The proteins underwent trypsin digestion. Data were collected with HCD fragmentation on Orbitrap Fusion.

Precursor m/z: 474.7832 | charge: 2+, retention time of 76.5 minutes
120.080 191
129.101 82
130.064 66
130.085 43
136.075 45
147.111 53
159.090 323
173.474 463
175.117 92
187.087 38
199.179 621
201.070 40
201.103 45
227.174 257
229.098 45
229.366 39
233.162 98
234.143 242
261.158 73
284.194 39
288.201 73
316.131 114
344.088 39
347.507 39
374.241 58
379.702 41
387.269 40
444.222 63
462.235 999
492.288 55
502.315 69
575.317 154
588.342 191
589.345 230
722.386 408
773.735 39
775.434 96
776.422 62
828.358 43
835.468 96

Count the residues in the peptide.
8 residues in total.

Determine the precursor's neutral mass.
In daltons, 947.552, from (m/z − 1.00728) × 2.

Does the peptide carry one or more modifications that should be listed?
Nope.

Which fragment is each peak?
immonium F 120.08, y1-H2O 129.10, y1-NH3 130.09, y1 147.11, a2 199.18, int(PM-CO) 201.10, b2 227.17, int(PM) 229.10, int(LF-CO) 233.16, y2 234.14, int(LF) 261.16, int(PMS) 316.13, b3 374.24, y4-H2O 444.22, y4 462.24, y5 575.32, y6 722.39, y7 835.47

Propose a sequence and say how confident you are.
{"LLFLPMSK": "99%"}

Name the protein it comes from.
Dehydrogenase reductase SDR family member 13-like protein (ROHU_011870, A0A498LHI3), residues 452 to 459; number of other genes with the same peptide: 2.